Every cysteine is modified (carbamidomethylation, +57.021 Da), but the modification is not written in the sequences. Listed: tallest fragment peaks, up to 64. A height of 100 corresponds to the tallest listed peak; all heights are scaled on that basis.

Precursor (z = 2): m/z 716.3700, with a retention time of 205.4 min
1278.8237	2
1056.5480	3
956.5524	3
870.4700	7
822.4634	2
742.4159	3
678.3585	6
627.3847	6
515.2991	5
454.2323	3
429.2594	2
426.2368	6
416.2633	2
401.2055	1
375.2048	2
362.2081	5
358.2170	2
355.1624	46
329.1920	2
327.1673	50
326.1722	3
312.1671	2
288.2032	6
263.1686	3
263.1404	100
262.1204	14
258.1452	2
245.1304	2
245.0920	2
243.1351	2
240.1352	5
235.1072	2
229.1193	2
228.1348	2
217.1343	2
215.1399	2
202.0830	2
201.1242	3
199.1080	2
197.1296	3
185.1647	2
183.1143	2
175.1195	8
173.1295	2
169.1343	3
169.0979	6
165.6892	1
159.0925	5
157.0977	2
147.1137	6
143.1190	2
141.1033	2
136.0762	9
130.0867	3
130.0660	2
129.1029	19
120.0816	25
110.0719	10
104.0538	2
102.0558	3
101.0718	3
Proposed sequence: FNLWQDLPEIR as its M+1 isotope
P(correct): 0.70
Close rivals: FN[+0.9840]LWQDLPEIR (confidence 0.10); FNLWQ[+0.9840]DLPEIR (confidence 0.10)
Protein's organism: Homo sapiens
Precursor neutral mass: 1430.725 Da (M+1 peak)
Marked peaks, assuming the first: imm(Q) at 101.0718, imm(E) at 102.0558, imm(F) at 120.0816, imm(W) at 159.0925, y1 at 175.1195, b2-NH3 at 245.0920, b2 at 262.1204, y2 at 288.2032, b3 at 375.2048, y5 at 627.3847, y6 at 742.4159, y7 at 870.4700, y8 at 1056.5480

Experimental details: The sample analysed here came from Homo sapiens. The proteins had been digested by trypsin. The experiment used HCD for fragmentation.